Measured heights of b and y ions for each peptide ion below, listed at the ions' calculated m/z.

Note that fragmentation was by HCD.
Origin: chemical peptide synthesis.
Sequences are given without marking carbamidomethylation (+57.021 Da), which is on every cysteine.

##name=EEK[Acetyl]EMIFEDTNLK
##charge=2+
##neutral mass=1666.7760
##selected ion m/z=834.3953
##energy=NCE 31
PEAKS
866.425 ... 999 [y(7)]
1110.550 ... 539 [y(9)]
979.509 ... 529 [y(8)]
1239.593 ... 330 [y(10)]
429.198 ... 250 [b(3)]
475.287 ... 250 [y(4)]
719.357 ... 250 [y(6)]
590.314 ... 210 [y(5)]
374.240 ... 100 [y(3)]
558.241 ... 80 [b(4)]
260.197 ... 70 [y(2)]
1409.698 ... 70 [y(11)]
147.113 ... 60 [y(1)]
689.281 ... 60 [b(5)]
705.353 ... 20 [y(11)++]

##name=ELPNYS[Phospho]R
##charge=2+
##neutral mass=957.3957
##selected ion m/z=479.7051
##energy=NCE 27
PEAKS
716.276 ... 999 [y(5)]
358.642 ... 939 [y(5)++]
243.134 ... 260 [b(2)]
175.119 ... 170 [y(1)]
619.224 ... 80 [y(4)]
342.117 ... 60 [y(2)]

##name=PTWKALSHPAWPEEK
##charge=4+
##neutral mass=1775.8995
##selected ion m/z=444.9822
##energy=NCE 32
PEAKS
502.251 ... 999 [y(4)]
461.251 ... 669 [b(8)++]
276.155 ... 360 [y(2)]
545.296 ... 350 [b(10)++]
147.113 ... 340 [y(1)]
688.330 ... 320 [y(5)]
428.714 ... 290 [y(7)++]
856.420 ... 280 [y(7)]
199.108 ... 250 [b(2)]
251.629 ... 190 [y(4)++]
638.335 ... 160 [b(11)++]
632.820 ... 140 [y(11)++]
759.367 ... 140 [y(6)]
560.623 ... 130 [y(14)+++]
921.494 ... 130 [b(8)]
509.777 ... 110 [b(9)++]
696.867 ... 110 [y(12)++]
425.893 ... 90 [b(11)+++]
597.301 ... 90 [y(10)++]
405.198 ... 80 [y(3)]
513.282 ... 50 [b(4)]
501.258 ... 40 [b(13)+++]
540.759 ... 40 [y(9)++]
784.435 ... 40 [b(7)]
363.866 ... 30 [b(10)+++]
385.187 ... 30 [b(3)]

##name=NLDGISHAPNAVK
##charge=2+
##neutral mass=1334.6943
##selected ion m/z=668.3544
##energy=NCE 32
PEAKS
823.442 ... 999 [y(8)]
528.314 ... 969 [y(5)]
1108.575 ... 749 [y(11)]
228.134 ... 699 [b(2)]
554.791 ... 549 [y(11)++]
497.277 ... 539 [y(10)++]
147.113 ... 529 [y(1)]
599.351 ... 529 [y(6)]
400.183 ... 430 [b(4)]
993.548 ... 400 [y(10)]
736.410 ... 380 [y(7)]
808.395 ... 290 [b(8)]
1090.528 ... 290 [b(11)]
611.333 ... 250 [y(12)++]
246.181 ... 230 [y(2)]
343.161 ... 180 [b(3)]
412.225 ... 180 [y(8)++]
545.767 ... 180 [b(11)++]
1189.596 ... 160 [b(12)]
737.358 ... 140 [b(7)]
510.249 ... 130 [b(10)++]
513.267 ... 100 [b(5)]
936.526 ... 100 [y(9)]
317.218 ... 80 [y(3)]
368.709 ... 60 [y(7)++]
1019.490 ... 60 [b(10)]
431.261 ... 30 [y(4)]
468.767 ... 30 [y(9)++]
595.302 ... 20 [b(12)++]
1221.659 ... 20 [y(12)]